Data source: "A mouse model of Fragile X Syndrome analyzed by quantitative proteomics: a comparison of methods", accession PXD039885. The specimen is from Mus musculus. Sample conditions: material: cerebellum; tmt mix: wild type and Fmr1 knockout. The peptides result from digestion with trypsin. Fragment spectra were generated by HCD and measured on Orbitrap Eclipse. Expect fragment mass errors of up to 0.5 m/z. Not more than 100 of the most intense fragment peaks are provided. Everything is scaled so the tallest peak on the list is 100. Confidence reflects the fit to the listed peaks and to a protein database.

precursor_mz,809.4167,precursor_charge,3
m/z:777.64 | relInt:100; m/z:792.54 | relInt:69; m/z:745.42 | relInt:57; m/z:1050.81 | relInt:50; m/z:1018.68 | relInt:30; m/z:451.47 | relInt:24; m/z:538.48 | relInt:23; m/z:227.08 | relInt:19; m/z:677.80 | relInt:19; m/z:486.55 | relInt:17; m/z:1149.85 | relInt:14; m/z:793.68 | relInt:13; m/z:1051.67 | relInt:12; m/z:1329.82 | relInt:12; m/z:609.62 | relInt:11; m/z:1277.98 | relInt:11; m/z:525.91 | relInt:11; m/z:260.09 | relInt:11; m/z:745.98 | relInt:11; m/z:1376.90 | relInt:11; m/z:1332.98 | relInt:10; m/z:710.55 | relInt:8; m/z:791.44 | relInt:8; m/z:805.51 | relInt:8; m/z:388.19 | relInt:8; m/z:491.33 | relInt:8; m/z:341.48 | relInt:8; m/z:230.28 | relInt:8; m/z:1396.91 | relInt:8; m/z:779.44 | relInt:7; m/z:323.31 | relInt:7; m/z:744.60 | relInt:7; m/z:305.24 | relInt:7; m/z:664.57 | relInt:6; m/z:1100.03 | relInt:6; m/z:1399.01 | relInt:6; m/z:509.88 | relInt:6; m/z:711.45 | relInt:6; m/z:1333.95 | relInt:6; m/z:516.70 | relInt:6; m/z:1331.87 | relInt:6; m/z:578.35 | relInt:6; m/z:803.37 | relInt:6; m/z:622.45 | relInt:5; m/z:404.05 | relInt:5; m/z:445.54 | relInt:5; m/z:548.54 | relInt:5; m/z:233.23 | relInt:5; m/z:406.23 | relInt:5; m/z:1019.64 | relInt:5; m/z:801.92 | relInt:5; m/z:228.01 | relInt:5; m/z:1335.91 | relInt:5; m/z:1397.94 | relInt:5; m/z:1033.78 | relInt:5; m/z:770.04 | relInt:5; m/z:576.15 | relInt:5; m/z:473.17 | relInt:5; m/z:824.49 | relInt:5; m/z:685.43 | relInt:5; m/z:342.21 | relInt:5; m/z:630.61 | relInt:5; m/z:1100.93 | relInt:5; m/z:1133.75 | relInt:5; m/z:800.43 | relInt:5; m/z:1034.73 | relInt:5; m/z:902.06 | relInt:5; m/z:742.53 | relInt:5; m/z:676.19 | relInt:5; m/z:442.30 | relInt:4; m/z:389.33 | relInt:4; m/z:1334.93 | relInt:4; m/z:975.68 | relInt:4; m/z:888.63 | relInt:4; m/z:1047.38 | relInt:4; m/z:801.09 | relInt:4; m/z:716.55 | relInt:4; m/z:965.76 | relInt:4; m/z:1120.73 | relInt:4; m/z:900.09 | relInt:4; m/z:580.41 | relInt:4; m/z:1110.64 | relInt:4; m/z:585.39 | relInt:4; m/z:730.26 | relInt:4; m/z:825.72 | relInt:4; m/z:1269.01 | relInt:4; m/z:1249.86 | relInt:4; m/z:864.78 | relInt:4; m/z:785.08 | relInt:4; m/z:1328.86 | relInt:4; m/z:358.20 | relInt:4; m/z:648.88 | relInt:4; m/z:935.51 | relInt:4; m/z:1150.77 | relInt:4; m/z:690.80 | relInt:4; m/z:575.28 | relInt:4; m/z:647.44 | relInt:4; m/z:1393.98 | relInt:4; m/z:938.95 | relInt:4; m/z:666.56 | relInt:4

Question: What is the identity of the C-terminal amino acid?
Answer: Lysine, symbol K.

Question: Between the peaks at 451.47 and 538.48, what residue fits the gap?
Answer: Peak-to-peak difference 87.01; matches serine (S), residue mass 87.03.

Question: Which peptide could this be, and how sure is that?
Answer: [+304.2071]-ADSVDPEMQVPENTASK[+304.2071] (0.99)

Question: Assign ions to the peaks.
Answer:
451.47  y(1)+
525.91  y(7)++
538.48  y(2)+
609.62  y(3)+
677.80  b(4)+
710.55  y(4)+
792.54  b(5)+
793.68  b(5)+ 13C
1018.68  b(7)+
1019.64  b(7)+ 13C
1050.81  y(7)+
1051.67  y(7)+ 13C
1149.85  y(8)+ or b(8)+
1277.98  y(9)+
1376.90  b(10)+

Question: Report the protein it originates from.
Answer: Nuclear receptor corepressor 1 (Ncor1, Q60974), residues 834 to 850.